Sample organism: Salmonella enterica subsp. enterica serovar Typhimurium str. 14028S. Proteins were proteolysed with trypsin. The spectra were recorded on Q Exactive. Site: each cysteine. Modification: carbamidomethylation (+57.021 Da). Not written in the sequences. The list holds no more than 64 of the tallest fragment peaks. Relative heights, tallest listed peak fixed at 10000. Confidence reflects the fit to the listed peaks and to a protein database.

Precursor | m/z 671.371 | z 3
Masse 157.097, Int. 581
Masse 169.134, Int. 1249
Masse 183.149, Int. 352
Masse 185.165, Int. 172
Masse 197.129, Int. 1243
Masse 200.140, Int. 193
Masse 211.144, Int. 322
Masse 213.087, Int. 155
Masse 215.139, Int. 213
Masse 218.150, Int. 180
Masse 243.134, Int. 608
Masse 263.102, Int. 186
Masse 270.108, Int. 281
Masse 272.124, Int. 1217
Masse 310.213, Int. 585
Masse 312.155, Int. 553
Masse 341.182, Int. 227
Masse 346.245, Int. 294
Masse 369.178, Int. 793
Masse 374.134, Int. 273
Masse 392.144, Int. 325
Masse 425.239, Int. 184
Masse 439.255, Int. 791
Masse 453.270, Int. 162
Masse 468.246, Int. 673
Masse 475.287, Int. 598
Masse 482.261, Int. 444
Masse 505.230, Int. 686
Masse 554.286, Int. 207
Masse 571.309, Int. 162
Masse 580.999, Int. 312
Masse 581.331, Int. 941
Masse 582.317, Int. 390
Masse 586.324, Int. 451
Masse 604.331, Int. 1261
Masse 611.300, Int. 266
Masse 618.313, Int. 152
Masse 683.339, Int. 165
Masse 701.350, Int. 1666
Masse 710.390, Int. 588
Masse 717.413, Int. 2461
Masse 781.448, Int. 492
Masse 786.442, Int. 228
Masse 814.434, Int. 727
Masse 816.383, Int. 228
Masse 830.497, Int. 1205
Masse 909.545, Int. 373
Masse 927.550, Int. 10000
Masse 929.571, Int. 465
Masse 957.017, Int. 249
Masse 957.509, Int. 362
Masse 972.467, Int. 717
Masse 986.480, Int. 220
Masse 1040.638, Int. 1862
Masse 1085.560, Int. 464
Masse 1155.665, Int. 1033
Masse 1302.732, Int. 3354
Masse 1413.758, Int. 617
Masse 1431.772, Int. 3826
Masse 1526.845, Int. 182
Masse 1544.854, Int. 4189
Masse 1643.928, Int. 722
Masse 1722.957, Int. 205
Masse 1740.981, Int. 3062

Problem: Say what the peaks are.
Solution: 218.150 is y2+ +AK; 346.245 is y3+ +K; 475.287 is y4+ +E; 604.331 is y5+ +E; 717.413 is y6+ +L; 830.497 is y7+ +L; 927.550 is y8+ +P; 1040.638 is y9+ +L; 1155.665 is y10+ +D; 1302.732 is y11+ +F; 1431.772 is y12+ +E; 1544.854 is y13+ +I; 1643.928 is y14+ +V; 1740.981 is y15+ +P; 580.999 is y15+++; 957.017 is y17++ +GD; 157.097 is b2+ +VG; 272.124 is b3+ +D; 369.178 is b4+ +P; 468.246 is b5+ +V; 581.331 is b6+ +I; 972.467 is b9+ +EFD; 1085.560 is b10+ +L; 200.140 is y2-H2O+; 586.324 is y5-H2O+; 909.545 is y8-H2O+; 1413.758 is y12-H2O+; 1526.845 is y13-H2O+; 1722.957 is y15-H2O+; 341.182 is a4+; 169.134 is int(PV-CO); 183.149 is int(LP-CO); 197.129 is int(PV); 211.144 is int(LP); 213.087 is int(DP); 215.139 is int(IE-CO); 243.134 is int(IE); 263.102 is int(FD); 270.108 is int(GDP); 310.213 is int(PVI); 312.155 is int(DPV); 374.134 is int(EFD-H2O); 392.144 is int(EFD); 425.239 is int(DPVI); 439.255 is int(PVIE); 453.270 is int(PLLE); 505.230 is int(IEFD); 582.317 is int(PLLEE); 701.350 is int(PVIEFD)

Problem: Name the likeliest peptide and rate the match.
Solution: VGDPVIEFDLPLLEEKAK
ID confidence: firm